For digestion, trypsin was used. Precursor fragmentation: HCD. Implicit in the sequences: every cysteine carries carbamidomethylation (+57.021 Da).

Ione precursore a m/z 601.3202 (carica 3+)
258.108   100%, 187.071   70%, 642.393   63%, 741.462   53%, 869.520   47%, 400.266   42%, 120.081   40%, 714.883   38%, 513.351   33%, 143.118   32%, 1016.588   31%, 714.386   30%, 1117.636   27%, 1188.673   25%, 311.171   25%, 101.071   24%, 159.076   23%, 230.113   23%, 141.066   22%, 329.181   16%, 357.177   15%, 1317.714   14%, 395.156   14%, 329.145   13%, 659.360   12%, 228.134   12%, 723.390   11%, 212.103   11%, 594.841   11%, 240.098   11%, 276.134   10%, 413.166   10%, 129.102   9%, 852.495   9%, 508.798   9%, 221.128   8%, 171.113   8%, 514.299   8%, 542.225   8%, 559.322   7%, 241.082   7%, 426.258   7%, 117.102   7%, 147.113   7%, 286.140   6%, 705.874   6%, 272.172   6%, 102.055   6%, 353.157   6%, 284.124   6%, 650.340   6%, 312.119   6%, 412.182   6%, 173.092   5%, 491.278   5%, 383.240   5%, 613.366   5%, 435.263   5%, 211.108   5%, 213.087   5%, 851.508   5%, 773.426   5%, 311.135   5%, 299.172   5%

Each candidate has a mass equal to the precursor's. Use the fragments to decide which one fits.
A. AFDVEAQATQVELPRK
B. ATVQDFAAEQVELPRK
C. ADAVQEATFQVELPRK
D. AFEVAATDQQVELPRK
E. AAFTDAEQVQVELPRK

Choice C (ADAVQEATFQVELPRK).

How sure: almost certain
Fragment assignments:
| m/z | ion |
|---|---|
| 101.071 | imm(Q) |
| 102.055 | imm(E) |
| 120.081 | imm(F) |
| 129.102 | y1-H2O |
| 143.118 | int AV-CO |
| 147.113 | y1 |
| 159.076 | a2 |
| 171.113 | int AV |
| 173.092 | int AT |
| 187.071 | b2 |
| 228.134 | int VQ |
| 230.113 | a3 |
| 240.098 | b3-H2O |
| 258.108 | b3 |
| 276.134 | int FQ |
| 286.140 | int DAV |
| 299.172 | int AVQ |
| 311.135 | int QEA-H2O |
| 329.145 | int QEA |
| 329.181 | a4 |
| 357.177 | b4 |
| 383.240 | y3-NH3 |
| 400.266 | y3 |
| 426.258 | y7-H2O^2+ |
| 435.263 | y7^2+ |
| 508.798 | y8^2+ |
| 513.351 | y4 |
| 559.322 | y9^2+ |
| 594.841 | y10^2+ |
| 642.393 | y5 |
| 659.360 | y11^2+ |
| 714.386 | y12-H2O^2+ |
| 714.883 | y12-NH3^2+ |
| 723.390 | y12^2+ |
| 741.462 | y6 |
| 851.508 | y7-H2O |
| 852.495 | y7-NH3 |
| 869.520 | y7 |
| 1016.588 | y8 |
| 1117.636 | y9 |
| 1188.673 | y10 |
| 1317.714 | y11 |